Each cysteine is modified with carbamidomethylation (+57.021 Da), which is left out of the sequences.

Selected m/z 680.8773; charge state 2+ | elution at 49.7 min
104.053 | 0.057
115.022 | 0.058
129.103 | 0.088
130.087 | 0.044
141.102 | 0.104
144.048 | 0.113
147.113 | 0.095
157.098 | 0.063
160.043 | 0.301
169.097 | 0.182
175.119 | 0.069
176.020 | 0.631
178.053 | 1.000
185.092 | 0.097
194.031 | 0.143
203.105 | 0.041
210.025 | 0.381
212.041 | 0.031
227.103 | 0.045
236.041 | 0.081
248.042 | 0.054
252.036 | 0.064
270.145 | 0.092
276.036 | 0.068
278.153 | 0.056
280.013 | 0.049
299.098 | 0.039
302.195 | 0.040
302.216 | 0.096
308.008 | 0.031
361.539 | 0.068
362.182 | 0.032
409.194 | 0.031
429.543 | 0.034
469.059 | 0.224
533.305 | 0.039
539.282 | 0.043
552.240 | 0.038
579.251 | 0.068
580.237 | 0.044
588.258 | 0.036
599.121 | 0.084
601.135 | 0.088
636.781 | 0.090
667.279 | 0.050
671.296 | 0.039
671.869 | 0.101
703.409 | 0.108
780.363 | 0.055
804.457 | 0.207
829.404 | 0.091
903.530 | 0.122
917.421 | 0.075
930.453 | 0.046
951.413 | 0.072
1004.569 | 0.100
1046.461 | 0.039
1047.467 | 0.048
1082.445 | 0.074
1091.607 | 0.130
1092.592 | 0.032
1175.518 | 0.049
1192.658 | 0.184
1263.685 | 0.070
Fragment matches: 175.119 y1 +R; 533.305 y5; 703.409 y7 +GL; 804.457 y8 +T; 903.530 y9 +V; 1004.569 y10 +T; 1091.607 y11 +S; 1192.658 y12 +T; 1263.685 y13 +A; 169.097 b2 +PA; 270.145 b3 +T; 539.282 b6-H2O; 141.102 a2; 671.869 precursor-H2O++
Possible peptides: {"PATSTVTGLGLSTR": 0.99}
Modified residues: none
Formula: C57H101N17O21
Precursor error: +3.1 ppm
Explained intensity: 23%
Source protein: Zinc finger protein 362 (ZNF362, Q5T0B9)
Residues: 110-123
Organism: Homo sapiens
Order taken from the database: G8-L9, G10-T13

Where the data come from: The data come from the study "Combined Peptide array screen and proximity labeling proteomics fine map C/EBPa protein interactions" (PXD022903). The sample was sourced from Homo sapiens. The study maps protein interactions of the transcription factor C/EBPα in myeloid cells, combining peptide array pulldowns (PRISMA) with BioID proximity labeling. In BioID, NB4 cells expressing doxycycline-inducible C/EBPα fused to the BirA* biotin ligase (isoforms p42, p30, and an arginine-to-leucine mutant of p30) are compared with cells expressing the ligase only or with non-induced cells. Cleaved with trypsin. Dissociation method: HCD.